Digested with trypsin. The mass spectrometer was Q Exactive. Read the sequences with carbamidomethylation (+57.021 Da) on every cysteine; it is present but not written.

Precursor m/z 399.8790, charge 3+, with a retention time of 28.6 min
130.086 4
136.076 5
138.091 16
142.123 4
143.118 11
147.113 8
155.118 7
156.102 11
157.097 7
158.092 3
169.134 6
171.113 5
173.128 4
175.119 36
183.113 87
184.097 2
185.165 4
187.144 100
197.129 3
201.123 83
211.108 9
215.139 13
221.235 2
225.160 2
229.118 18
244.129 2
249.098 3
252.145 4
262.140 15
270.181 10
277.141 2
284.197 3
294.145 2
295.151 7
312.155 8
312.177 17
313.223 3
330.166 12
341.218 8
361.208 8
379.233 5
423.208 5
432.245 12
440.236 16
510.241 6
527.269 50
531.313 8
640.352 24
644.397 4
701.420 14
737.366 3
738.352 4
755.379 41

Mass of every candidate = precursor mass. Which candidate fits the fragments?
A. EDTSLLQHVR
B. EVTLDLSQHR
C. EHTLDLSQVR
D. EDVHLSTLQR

It's B: EVTLDLSQHR.

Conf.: very strong
Fragment ions:
  187.144 int(TL-CO)
  201.123 a2
  527.269 y4
  755.379 y6
  175.119 y1
  640.352 y5
  229.118 b2
  312.177 y2
  440.236 y3
  215.139 int(TL)
  330.166 b3
  211.108 b2-H2O
  312.155 b3-H2O
  295.151 y2-NH3
  510.241 y4-NH3
  423.208 y3-NH3
  738.352 y6-NH3
  737.366 y6-H2O
  158.092 y1-NH3
  197.129 int(TL-H2O)
Likely co-fragmented peptide: VGLVAVDK [z=2] - y1 147.113, b2 157.097, y2 262.140, b3 270.181, y3 361.208, y4 432.245, y5 531.313, y6 644.397, y7 701.420